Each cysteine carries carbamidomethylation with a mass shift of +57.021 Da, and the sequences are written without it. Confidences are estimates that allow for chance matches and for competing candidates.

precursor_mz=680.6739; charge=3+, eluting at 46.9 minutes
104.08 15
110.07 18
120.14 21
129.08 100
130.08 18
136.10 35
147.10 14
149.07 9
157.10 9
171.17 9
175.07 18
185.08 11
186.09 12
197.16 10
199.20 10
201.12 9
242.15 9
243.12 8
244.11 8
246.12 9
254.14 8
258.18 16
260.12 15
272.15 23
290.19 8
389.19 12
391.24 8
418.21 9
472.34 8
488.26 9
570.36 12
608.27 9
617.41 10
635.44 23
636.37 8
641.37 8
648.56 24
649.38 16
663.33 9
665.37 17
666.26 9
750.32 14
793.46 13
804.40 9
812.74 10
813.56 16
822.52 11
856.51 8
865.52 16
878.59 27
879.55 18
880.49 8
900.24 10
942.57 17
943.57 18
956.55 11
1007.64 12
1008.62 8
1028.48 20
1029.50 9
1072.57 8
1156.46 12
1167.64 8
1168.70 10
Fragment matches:
ion	m/z
y1	147.10
y5	608.27
y6	665.37
y7	793.46
y15^2	856.51
y16^2	900.24
b2	242.15
y1-18	129.08
y2-17	258.18
y8 or y17^2	956.55
imm(F)	120.14
imm(Y)	136.10
y6 iso1	666.26
Proposed sequence: KISSPSFSSYYKGGFEQK
Chance of being right: 0.99
Other possibilities: n/a
Modified residues: none; Calculated mass: 2039.0000 Da; Precursor error: -0.1 ppm; Explained intensity: 30%; Organism: Mus musculus; Stretches of unproven order: K1-I2, S4-Y11, G14-Q17

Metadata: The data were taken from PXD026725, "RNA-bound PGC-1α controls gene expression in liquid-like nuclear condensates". Taxon: Mus musculus. For digestion, trypsin was used. MS2 resolution: low (0.5 m/z tolerance).